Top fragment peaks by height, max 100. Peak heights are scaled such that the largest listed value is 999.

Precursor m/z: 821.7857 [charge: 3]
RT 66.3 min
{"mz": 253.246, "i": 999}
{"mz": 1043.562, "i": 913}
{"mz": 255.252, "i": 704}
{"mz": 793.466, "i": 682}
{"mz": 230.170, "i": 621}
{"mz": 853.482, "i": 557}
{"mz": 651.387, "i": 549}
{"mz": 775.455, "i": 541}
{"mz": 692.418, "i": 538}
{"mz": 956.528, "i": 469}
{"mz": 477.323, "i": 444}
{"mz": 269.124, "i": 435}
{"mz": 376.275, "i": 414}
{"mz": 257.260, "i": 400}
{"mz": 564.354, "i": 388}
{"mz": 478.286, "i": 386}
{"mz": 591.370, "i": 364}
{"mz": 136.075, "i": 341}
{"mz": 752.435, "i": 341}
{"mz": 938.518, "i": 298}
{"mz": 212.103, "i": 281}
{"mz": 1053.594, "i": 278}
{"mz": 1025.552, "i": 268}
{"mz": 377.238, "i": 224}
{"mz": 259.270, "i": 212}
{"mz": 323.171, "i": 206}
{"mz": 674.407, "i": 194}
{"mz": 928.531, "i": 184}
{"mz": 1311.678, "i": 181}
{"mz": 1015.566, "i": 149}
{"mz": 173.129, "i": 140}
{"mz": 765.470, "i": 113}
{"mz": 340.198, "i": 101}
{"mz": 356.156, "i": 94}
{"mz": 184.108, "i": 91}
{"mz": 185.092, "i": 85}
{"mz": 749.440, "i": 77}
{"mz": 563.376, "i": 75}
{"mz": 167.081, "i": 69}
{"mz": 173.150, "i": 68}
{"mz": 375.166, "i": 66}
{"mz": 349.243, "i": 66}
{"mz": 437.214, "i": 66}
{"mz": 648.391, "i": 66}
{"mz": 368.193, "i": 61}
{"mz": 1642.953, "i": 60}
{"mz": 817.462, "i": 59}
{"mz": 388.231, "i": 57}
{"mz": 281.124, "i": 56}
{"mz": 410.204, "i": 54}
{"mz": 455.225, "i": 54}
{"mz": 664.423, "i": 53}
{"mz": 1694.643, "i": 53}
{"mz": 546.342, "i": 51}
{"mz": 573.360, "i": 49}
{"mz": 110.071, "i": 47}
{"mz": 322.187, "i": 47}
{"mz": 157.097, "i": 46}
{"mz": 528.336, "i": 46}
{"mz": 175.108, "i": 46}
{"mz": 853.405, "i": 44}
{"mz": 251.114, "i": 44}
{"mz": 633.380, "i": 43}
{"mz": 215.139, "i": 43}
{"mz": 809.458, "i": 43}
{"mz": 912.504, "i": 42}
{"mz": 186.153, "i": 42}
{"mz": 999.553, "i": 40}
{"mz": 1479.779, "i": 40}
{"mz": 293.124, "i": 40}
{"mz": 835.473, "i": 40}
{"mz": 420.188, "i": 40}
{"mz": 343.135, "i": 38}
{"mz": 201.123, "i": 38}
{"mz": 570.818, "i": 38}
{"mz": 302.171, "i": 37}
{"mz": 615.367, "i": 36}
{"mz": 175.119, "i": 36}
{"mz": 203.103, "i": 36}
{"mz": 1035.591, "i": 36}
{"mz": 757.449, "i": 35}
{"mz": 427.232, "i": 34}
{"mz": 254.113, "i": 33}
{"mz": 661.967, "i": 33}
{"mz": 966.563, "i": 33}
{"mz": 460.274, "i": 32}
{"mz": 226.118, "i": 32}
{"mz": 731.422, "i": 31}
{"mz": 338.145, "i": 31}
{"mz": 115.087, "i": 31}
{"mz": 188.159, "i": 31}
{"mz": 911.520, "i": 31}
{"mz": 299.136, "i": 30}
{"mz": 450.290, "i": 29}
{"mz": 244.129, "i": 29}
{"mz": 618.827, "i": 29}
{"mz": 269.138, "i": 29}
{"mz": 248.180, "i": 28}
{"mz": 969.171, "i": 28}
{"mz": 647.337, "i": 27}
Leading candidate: [TMT6plex]-FTLTTYSPNGVSITTSSTK[TMT6plex] (prob. 0.99)
Molecular formula: C104[13C]8H181N23[15N]2O36 | Protein's organism: Pisum sativum | Observed mass: 2462.335 Da | Order not shown by the fragments: P8-G10
Ion assignments:
- 376.28: y1
- 477.32: y2
- 564.35: y3
- 651.39: y4
- 752.44: y5
- 853.48: y6
- 966.56: y7
- 1053.59: y8
- 377.24: b1
- 478.29: b2
- 591.37: b3
- 692.42: b4
- 793.47: b5
- 956.53: b6
- 1043.56: b7
- 1311.68: b10
- 546.34: y3-H2O
- 633.38: y4-H2O
- 835.47: y6-H2O
- 1035.59: y8-H2O
- 460.27: b2-H2O
- 573.36: b3-H2O
- 674.41: b4-H2O
- 775.46: b5-H2O
- 938.52: b6-H2O
- 1025.55: b7-H2O
- 1479.78: b12-H2O
- 349.24: a1
- 450.29: a2
- 563.38: a3
- 664.42: a4
- 765.47: a5
- 928.53: a6
- 1015.57: a7
- 157.10: internal-GV
- 167.08: internal-SP-H2O
- 173.13: internal-SI-CO
- 175.11: internal-TT-CO
- 184.11: internal-PN-CO
- 185.09: internal-SP
- 201.12: internal-SI
- 203.10: internal-TT
- 212.10: internal-PN
- 215.14: internal-TL
- 226.12: internal-GVS-H2O
- 244.13: internal-GVS
- 269.12: internal-PNG
- 281.12: internal-SPN-H2O
- 299.14: internal-SPN
- 302.17: internal-SIT
- 356.16: internal-SPNG
- 368.19: internal-PNGV
- 455.23: internal-PNGVS
- 136.08: immonium Y
- 230.17: cleaved tag

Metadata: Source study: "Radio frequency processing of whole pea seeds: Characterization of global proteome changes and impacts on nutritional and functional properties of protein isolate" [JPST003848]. Sample organism: Lathyrus oleraceus subsp. oleraceus. Conditions of this sample: material: seed protein isolate. Enzyme: trypsin. Instrument of acquisition: Q Exactive.